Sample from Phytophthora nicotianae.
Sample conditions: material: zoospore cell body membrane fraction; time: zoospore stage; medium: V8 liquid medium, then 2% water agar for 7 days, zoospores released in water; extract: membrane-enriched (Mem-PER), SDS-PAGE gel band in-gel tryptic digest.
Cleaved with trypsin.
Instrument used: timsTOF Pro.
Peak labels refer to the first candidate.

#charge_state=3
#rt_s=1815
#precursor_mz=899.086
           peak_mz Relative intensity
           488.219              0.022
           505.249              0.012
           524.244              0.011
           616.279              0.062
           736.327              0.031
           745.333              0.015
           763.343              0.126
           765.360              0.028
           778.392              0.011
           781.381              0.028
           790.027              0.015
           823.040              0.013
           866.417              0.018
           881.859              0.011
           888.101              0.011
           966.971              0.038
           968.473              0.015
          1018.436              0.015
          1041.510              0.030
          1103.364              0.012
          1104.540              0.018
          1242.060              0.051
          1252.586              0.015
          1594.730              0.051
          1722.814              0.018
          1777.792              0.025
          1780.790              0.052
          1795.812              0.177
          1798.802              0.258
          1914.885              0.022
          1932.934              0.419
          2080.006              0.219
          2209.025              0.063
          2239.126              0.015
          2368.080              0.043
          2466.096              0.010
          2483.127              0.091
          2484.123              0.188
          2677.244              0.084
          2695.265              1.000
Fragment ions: 488.219: b4, 524.244: y4, 616.279: b5, 736.327: y6, 745.333: b6-H2O, 763.343: b6, 966.971: y17(2+), 1104.540: y19(2+), 1242.060: y21(2+), 1252.586: y11, 1594.730: y14, 1722.814: y15, 1932.934: y17, 2080.006: y18, 2368.080: y20, 2466.096: y21-NH3, 2483.127: y21, 2484.123: y21+i, 2695.265: parent
Assignment: VIDC[+57.0215]QFPLQNLDTEASKPDGYER
How sure: 90%
Not ruled out: none found
Cleavages seen: 10 of 22 | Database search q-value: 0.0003 | Observed mass: 2694.236 Da | Order not fixed by the main ion series: V1-I2, P7-L8, N10-D12, T13-K17, P18-D19, G20-R23